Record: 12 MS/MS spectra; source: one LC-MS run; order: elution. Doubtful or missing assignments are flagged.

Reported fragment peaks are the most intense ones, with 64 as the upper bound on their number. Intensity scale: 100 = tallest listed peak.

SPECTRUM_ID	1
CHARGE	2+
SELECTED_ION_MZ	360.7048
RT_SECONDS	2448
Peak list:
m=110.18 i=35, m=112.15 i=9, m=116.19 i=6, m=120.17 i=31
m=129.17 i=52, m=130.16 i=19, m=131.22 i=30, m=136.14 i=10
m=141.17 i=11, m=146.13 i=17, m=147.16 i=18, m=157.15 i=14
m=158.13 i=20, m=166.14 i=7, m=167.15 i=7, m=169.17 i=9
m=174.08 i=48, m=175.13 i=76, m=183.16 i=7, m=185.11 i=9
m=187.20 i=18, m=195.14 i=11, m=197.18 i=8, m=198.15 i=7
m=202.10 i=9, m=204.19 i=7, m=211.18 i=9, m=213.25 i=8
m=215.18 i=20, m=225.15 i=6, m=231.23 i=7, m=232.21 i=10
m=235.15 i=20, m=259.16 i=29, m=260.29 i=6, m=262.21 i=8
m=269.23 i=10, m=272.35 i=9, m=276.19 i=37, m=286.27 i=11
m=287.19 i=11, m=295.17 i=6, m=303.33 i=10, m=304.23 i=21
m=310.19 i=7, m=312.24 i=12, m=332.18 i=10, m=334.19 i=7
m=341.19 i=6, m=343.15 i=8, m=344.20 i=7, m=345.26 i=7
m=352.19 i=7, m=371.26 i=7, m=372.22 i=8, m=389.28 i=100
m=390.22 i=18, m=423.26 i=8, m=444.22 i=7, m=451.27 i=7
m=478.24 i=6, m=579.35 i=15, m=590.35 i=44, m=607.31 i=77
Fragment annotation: no ion series assigned
Assignment: unknown

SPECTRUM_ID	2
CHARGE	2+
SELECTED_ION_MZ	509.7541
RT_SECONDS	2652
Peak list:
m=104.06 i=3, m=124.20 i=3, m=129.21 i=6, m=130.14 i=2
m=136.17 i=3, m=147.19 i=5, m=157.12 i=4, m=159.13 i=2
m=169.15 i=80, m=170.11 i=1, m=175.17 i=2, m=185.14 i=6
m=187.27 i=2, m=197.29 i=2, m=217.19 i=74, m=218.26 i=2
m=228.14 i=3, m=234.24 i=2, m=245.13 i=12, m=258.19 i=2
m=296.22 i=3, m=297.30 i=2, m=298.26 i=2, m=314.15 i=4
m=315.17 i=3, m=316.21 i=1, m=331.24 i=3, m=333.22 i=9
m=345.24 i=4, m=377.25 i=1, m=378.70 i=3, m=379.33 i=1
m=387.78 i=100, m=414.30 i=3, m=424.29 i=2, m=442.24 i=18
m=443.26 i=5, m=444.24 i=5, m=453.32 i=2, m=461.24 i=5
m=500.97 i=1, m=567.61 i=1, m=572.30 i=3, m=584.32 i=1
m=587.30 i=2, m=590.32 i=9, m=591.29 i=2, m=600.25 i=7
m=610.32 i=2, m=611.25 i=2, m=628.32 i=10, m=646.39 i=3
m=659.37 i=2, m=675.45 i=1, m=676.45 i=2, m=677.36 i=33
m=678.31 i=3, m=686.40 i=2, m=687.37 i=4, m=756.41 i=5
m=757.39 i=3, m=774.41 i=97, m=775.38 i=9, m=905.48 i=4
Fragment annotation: 104.06: immonium M | 129.21: y1-H2O | 147.19: y1 | 159.13: immonium W | 217.19: a2 | 245.13: b2 | 314.15: a3 | 333.22: y2 | 387.78: y6++ | 453.32: y7++ | 461.24: y3 | 572.30: y4-H2O | 590.32: y4 | 591.29: y4 M+1 | 659.37: y5-H2O | 677.36: y5 | 678.31: y5 M+1 | 686.40: b6 | 756.41: y6-H2O | 774.41: y6 | 775.38: y6 M+1 | 905.48: y7
Assignment: LMPSEQWK
Certainty: 99%
Alternative assignments: n/a

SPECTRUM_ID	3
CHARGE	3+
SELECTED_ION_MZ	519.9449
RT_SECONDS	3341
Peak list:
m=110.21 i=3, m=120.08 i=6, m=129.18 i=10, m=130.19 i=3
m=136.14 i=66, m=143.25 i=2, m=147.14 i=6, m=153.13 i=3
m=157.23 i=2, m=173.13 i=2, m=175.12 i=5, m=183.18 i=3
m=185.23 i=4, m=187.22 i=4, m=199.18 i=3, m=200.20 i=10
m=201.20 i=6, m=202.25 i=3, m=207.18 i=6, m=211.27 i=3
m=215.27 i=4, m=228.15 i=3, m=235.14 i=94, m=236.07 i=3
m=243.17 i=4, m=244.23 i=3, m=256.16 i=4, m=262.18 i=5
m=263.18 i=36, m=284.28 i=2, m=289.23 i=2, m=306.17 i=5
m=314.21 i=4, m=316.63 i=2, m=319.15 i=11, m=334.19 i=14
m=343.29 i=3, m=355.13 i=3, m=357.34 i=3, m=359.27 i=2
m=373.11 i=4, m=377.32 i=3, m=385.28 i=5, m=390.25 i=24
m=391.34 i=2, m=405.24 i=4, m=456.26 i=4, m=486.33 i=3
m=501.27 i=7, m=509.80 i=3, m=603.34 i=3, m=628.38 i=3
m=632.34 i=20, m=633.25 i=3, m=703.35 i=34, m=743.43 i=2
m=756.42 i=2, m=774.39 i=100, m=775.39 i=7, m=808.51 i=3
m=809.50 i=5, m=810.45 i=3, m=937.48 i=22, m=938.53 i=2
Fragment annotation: no ion series assigned
Assignment: no peptide assigned

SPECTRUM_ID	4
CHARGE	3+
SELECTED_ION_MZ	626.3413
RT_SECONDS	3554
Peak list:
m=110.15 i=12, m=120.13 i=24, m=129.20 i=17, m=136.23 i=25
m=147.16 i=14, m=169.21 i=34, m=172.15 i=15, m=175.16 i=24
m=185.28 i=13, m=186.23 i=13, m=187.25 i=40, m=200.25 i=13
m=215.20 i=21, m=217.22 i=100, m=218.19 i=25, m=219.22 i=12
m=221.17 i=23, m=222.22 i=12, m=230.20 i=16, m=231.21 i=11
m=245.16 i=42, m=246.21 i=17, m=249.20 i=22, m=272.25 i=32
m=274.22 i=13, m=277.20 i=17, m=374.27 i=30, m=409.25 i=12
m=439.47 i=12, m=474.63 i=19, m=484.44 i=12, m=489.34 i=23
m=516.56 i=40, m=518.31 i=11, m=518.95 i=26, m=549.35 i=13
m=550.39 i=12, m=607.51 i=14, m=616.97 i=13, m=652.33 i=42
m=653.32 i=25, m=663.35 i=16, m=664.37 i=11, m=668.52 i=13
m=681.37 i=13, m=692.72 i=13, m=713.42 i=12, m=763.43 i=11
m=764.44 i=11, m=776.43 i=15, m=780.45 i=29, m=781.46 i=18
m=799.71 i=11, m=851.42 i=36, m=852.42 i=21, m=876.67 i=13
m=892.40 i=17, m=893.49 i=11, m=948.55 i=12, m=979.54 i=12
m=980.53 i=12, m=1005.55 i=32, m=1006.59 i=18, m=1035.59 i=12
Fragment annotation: no ion series assigned
Assignment: unidentified

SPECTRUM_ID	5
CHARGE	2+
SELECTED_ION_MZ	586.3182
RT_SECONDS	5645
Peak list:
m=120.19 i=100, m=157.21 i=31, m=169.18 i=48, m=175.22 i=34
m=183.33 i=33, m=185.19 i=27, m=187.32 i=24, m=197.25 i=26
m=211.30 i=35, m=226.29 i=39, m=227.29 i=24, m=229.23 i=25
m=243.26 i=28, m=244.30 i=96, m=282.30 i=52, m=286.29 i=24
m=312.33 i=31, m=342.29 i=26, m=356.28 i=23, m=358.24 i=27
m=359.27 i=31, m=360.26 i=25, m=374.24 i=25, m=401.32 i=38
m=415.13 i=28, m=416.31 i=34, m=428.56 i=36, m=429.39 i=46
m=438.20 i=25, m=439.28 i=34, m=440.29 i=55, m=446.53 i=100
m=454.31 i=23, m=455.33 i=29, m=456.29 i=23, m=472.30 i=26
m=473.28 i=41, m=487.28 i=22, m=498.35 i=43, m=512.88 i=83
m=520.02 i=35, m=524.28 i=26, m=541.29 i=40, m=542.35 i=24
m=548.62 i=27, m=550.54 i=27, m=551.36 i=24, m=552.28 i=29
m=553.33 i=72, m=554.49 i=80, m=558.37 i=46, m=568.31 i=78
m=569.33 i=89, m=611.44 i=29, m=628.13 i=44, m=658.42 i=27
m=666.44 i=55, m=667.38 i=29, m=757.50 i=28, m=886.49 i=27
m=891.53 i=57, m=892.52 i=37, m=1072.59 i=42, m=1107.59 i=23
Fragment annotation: no ion series assigned
Assignment: unassigned

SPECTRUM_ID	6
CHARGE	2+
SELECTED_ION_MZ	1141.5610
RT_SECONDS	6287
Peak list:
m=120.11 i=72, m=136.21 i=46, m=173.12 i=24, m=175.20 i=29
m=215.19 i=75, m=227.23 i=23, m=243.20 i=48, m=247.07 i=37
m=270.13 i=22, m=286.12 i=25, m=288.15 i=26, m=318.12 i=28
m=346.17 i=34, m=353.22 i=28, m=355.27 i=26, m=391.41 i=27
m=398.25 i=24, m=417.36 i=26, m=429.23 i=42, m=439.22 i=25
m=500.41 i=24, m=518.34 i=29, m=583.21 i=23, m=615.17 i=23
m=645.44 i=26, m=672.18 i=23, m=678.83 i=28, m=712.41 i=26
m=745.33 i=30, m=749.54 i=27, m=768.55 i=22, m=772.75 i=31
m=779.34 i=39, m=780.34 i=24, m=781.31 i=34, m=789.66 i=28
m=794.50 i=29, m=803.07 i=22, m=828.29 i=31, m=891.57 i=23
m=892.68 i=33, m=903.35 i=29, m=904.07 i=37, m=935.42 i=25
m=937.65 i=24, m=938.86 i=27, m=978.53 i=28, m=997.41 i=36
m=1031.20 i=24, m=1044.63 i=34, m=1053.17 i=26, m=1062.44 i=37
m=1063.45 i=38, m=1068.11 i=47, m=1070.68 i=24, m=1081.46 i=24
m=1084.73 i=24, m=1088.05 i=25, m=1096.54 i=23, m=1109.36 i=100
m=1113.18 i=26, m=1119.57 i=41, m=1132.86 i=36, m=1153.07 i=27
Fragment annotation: no ion series assigned
Assignment: no reliable match

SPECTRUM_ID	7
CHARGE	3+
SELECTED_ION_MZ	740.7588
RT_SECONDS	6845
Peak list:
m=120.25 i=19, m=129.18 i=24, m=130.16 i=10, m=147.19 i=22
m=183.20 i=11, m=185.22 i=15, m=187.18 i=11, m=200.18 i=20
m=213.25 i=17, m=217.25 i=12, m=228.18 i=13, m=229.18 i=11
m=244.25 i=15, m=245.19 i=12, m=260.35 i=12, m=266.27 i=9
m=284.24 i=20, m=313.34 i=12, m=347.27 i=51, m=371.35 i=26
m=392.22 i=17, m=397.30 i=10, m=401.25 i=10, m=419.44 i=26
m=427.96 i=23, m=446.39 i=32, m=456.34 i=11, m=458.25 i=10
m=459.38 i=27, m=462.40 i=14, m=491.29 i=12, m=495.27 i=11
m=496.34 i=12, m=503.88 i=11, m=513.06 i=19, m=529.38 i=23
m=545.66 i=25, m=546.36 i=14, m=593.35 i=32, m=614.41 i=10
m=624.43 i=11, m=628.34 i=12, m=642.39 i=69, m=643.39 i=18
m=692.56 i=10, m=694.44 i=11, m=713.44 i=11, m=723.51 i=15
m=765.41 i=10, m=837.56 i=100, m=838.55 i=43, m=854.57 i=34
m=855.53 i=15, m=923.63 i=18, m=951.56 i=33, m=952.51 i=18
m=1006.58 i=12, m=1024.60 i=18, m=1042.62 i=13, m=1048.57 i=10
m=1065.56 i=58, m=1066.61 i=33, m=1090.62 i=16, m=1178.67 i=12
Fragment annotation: no ion series assigned
Assignment: no reliable match

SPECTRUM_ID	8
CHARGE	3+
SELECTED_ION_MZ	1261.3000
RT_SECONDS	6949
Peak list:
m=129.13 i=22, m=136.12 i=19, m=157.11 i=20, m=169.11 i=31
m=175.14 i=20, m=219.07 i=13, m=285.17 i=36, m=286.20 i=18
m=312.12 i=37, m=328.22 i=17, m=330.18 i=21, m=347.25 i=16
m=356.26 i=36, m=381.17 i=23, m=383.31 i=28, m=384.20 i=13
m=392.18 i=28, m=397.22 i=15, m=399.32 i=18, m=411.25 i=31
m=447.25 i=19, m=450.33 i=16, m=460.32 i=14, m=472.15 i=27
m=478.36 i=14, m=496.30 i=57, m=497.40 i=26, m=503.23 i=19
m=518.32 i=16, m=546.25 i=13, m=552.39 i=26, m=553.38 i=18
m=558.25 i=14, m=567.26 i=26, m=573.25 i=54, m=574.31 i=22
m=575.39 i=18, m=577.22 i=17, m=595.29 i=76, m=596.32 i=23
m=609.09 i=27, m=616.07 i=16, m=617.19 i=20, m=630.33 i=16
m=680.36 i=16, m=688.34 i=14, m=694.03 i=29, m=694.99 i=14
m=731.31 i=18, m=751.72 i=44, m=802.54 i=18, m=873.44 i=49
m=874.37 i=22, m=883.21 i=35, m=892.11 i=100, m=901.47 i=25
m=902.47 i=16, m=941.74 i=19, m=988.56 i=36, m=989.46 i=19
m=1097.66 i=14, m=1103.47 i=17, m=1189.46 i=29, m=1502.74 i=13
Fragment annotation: no ion series assigned
Assignment: unknown

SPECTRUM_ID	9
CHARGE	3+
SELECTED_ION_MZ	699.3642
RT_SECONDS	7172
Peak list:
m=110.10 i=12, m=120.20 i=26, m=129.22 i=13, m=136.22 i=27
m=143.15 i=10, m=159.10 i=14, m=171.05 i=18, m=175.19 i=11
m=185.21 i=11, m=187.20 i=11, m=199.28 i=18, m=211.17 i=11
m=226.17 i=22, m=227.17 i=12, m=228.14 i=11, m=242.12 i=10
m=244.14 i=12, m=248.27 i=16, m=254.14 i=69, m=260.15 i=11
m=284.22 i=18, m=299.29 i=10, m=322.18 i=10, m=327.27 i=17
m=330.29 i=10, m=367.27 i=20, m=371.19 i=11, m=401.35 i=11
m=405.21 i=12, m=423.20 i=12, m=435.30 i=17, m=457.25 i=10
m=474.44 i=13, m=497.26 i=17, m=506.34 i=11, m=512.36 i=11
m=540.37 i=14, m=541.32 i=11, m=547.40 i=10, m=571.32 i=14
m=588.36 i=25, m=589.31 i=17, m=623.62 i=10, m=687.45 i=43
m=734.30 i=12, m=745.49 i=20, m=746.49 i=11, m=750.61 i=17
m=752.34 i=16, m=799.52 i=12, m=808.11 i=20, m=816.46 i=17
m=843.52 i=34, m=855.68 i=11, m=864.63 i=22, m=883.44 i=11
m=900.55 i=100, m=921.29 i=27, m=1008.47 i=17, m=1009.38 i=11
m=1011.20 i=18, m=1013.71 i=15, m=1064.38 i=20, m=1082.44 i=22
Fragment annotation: no ion series assigned
Assignment: unidentified

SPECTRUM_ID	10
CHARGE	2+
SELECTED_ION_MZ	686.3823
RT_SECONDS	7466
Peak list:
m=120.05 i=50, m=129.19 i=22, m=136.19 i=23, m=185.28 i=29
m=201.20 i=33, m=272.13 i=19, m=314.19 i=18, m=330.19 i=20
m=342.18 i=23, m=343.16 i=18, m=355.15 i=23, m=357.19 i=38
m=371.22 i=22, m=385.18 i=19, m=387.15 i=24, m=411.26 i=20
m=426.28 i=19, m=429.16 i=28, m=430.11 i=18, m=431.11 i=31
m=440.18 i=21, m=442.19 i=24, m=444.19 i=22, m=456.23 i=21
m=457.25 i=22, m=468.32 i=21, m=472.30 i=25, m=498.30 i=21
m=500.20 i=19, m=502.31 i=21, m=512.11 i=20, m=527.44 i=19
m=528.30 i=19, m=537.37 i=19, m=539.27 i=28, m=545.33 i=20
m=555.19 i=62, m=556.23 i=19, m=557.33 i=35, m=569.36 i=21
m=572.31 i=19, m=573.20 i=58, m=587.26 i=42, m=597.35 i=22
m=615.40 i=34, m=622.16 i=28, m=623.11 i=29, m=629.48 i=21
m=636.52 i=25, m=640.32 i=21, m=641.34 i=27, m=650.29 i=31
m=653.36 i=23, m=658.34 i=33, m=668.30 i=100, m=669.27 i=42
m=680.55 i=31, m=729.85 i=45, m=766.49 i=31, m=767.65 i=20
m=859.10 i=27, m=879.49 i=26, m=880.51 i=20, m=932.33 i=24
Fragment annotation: no ion series assigned
Assignment: unknown

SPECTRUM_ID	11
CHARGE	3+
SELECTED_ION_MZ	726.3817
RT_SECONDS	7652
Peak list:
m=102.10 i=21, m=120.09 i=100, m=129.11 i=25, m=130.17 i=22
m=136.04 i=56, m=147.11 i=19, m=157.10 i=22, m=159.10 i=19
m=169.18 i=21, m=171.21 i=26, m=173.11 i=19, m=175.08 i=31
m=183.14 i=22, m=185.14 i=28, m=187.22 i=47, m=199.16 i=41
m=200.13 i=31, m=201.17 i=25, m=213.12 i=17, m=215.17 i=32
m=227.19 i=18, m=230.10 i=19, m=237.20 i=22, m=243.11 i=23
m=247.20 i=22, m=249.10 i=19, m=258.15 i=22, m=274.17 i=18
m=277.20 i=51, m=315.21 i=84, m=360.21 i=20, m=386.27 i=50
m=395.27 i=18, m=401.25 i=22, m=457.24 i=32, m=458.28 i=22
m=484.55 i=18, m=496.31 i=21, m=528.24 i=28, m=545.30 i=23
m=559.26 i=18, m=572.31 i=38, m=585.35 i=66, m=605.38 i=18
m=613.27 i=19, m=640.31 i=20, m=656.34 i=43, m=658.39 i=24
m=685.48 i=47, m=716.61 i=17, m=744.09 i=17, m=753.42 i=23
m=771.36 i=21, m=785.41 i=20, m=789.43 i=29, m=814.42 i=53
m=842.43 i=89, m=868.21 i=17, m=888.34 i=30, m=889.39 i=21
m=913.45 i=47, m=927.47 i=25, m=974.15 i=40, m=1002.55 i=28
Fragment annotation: no ion series assigned
Assignment: unassigned

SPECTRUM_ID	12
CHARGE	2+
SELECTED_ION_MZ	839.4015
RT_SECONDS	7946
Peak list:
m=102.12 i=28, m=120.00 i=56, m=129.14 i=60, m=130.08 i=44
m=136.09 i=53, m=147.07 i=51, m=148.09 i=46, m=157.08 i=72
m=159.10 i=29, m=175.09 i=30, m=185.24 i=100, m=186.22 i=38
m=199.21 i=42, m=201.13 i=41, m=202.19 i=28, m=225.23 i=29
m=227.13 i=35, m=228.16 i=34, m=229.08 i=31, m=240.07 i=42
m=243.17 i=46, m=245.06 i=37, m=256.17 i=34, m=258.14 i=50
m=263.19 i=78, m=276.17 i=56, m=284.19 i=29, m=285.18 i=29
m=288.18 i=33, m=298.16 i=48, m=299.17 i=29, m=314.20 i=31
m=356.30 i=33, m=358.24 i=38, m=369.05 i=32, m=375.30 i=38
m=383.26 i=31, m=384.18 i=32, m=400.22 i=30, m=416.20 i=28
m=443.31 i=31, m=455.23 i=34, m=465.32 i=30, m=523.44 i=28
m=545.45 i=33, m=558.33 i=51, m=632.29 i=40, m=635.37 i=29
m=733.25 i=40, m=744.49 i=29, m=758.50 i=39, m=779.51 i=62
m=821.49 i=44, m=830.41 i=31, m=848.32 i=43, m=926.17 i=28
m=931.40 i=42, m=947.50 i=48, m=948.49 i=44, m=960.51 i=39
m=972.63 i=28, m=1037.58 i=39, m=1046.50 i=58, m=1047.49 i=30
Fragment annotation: no ion series assigned
Assignment: no confident match

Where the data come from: Recorded for this sample: organism: Salmonella enterica serovar Typhimurium; material: cells; medium: M9CA medium with glucose. Enzyme: trypsin. Note that the instrument was Orbitrap Fusion Lumos. Low-resolution MS/MS; allow 0.5 m/z on fragment masses.